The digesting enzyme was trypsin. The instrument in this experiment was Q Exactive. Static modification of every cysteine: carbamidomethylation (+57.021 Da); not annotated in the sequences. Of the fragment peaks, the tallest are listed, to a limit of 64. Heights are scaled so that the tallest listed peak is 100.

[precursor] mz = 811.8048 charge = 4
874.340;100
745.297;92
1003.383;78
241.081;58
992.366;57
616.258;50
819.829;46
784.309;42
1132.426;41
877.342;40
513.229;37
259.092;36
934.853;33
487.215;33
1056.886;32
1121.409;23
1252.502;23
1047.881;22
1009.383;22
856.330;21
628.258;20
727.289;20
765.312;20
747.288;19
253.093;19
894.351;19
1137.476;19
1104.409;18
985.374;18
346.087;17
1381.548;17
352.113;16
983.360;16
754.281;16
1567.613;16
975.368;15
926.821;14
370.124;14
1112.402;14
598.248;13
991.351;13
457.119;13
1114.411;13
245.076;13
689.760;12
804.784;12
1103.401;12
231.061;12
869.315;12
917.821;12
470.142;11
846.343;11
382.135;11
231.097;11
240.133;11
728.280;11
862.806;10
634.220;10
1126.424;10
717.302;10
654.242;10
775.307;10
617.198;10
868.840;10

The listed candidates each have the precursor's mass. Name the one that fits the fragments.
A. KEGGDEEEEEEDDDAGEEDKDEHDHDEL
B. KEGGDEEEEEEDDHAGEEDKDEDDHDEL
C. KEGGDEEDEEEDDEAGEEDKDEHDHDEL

A, peptide KEGGDEEEEEEDDDAGEEDKDEHDHDEL.

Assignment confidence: 99%
Explained peaks: b8 874.340 | b7 745.297 | b9 1003.383 | int(EE-H2O) 241.081 | y17(2+) 992.366 | b6 616.258 | y14(2+) 819.829 | y13(2+) 784.309 | b10 1132.426 | y15(2+) 877.342 | y4 513.229 | int(EE) 259.092 | y16(2+) 934.853 | b5 487.215 | y18(2+) 1056.886 | y19(2+) 1121.409 | y10 1252.502 | y18-H2O(2+) 1047.881 | y8 1009.383 | b8-H2O 856.330 | y5 628.258 | b7-H2O 727.289 | y6 765.312 | y12-NH3(2+) 747.288 | int(HD) 253.093 | y7 894.351 | y9 1137.476 | b9-H2O 985.374 | int(DDD) 346.087 | y11 1381.548 | y17-H2O(2+) 983.360 | y13 1567.613 | y19-H2O(2+) 1112.402 | b6-H2O 598.248 | b10-H2O 1114.411 | int(DE) 245.076 | int(DD) 231.061 | a8 846.343 | int(DEH) 382.135 | int(EE-CO) 231.097 | b2-H2O 240.133 | a7 717.302 | y13-H2O(2+) 775.307